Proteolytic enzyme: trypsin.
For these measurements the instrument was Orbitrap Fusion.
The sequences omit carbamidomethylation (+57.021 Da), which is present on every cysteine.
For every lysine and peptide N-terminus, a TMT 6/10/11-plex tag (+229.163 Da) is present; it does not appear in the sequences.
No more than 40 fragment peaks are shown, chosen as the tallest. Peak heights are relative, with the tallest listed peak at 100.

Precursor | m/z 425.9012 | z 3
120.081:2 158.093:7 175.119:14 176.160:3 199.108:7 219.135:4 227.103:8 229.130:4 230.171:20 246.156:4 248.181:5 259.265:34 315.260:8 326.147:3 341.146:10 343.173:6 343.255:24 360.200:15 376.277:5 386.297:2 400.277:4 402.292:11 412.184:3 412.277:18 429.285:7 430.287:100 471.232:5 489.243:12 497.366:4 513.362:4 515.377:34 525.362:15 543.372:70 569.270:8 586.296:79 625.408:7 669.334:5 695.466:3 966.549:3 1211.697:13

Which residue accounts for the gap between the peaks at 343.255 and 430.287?
The step is 87.032; serine (S) has residue mass 87.032 and matches it.

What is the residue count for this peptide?
A total of 9 residues.

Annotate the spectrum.
- 175.119: y1 +R
- 246.156: y2 +A
- 360.200: y3 +N
- 489.243: y4 +E
- 586.296: y5 +P
- 343.255: b1 +L
- 430.287: b2 +S
- 543.372: b3 +L
- 158.093: y1-NH3
- 229.130: y2-NH3
- 343.173: y3-NH3
- 471.232: y4-H2O
- 569.270: y5-NH3
- 669.334: y6-CH4SO
- 412.277: b2-H2O
- 525.362: b3-H2O
- 966.549: b7-CH4SO
- 315.260: a1
- 402.292: a2
- 515.377: a3
- 199.108: internal-PE-CO
- 227.103: internal-PE
- 341.146: internal-PEN
- 412.184: internal-PENA
- 230.171: tag ion

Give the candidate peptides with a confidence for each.
* LSLM[+15.9949]PENAR (almost certain)

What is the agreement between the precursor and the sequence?
The mass error is -3.0 ppm, as the calculated m/z is 425.9025.

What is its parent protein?
Stage IV sporulation protein A (spoIVA, P35149), residues 461 to 469.

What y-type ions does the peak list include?
y1, y2, y3, y4 and y5.

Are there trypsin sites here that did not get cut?
Count: 0.